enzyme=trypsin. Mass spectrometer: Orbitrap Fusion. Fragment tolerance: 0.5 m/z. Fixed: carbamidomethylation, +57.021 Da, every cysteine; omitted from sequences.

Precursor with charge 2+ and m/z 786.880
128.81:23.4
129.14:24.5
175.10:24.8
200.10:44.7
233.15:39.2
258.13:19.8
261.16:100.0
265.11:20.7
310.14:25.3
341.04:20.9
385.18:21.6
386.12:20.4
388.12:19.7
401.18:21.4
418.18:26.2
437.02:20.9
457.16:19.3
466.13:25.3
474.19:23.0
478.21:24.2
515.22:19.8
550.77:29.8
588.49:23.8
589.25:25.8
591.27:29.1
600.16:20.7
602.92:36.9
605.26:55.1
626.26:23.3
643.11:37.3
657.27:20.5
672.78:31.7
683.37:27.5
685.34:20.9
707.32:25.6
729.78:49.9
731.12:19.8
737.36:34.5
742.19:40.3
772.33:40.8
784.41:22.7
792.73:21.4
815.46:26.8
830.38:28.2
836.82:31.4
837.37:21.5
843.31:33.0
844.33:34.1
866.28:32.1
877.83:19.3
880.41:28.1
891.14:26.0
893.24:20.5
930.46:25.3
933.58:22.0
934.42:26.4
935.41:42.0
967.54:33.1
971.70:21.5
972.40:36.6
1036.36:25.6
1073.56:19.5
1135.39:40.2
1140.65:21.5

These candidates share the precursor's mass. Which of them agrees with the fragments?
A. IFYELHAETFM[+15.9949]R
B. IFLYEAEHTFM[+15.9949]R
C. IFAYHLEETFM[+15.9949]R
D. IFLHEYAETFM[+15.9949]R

Candidate B, IFLYEAEHTFM[+15.9949]R. b and y ions matched: 5 for A, 10 for B, 4 for C and 7 for D.

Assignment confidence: firm
Assignments: y1 175.10, a2 233.15, b2 261.16, y9++ 600.16, y5 707.32, b6 737.36, b7 866.28, y8 1036.36